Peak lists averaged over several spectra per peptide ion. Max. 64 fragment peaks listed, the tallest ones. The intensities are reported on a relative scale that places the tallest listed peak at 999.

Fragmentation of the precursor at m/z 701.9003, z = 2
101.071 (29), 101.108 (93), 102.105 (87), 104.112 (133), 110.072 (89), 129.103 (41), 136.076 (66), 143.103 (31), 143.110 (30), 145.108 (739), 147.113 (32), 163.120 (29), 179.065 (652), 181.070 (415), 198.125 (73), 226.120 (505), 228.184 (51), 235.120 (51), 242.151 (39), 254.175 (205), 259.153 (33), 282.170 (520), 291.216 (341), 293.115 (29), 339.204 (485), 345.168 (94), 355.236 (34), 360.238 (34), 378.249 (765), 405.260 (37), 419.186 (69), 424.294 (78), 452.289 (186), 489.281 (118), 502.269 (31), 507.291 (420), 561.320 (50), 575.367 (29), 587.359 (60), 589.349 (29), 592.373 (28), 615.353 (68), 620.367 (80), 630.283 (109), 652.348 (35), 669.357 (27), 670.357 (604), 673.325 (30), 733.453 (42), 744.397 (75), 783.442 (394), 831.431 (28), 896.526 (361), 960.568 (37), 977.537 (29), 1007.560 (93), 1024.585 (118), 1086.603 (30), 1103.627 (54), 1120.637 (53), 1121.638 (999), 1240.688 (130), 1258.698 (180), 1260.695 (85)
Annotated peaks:
m/z 1121.638: y8
m/z 378.249: y2
m/z 145.108: cleaved tag
m/z 670.357: y4
m/z 282.170: b1
m/z 226.120: int(PQ)
m/z 339.204: int(PQL)
m/z 783.442: y5
m/z 291.216: y1
m/z 254.175: a1
m/z 452.289: int(PQLL)
m/z 489.281: y3-H2O
m/z 1024.585: y7
m/z 110.072: imm(H)
m/z 620.367: b4
m/z 744.397: int(PQLLYE)
m/z 198.125: int(PQ-CO)
m/z 615.353: int(PQLLY)
m/z 136.076: imm(Y)
m/z 1103.627: y8-H2O
m/z 561.320: y8++
m/z 733.453: b5
m/z 242.151: int(QL)
m/z 652.348: y4-H2O
m/z 360.238: y2-H2O
m/z 355.236: int(QLL)
m/z 293.115: int(YE)
m/z 101.071: imm(Q)
m/z 592.373: a4
Potential peptides:
1) [+144.1021]-HPQLLYESK[+144.1021], probability 0.99
Explained intensity: 65% | Backbone bonds with an ion: 6 of 8 | Source protein: Casein kinase I (CK1, Q8IHZ9) | Protein positions: 46-54

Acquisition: Sample: Plasmodium falciparum. Fragmentation method: HCD.